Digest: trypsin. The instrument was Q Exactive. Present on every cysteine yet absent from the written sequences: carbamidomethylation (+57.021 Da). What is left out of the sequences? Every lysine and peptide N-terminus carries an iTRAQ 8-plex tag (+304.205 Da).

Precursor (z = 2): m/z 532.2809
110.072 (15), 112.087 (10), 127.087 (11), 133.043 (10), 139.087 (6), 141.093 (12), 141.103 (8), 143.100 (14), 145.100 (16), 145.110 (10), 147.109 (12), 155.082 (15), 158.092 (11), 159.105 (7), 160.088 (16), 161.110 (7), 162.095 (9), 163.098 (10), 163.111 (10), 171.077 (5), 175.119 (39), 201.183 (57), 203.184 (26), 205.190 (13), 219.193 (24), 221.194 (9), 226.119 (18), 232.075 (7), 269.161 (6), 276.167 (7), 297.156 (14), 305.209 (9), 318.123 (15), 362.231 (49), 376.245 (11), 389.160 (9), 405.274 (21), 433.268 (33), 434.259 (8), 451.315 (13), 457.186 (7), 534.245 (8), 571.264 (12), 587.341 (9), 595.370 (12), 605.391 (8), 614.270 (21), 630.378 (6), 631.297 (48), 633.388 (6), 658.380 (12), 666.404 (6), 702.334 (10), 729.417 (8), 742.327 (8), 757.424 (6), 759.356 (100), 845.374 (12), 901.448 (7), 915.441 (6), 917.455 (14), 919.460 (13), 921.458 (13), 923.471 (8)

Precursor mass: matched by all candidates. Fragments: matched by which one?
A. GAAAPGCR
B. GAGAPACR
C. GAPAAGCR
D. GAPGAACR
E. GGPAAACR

Chosen: D (GAPGAACR). Number of matched b and y ions: 6 for A, 7 for B, 7 for C, 9 for D and 6 for E.

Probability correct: 0.99
Peak annotations:
  112.087 immonium R-17
  133.043 immonium C(cam)
  158.092 y1-17
  175.119 y1
  226.119 internal APG
  297.156 internal APGA
  305.209 whole tag
  318.123 y2-17
  362.231 b1
  389.160 y3-17
  405.274 a2
  433.268 b2
  457.186 internal PGAAC
  534.245 y5
  587.341 b4
  614.270 y6-17
  631.297 y6
  658.380 b5
  702.334 y7
  729.417 b6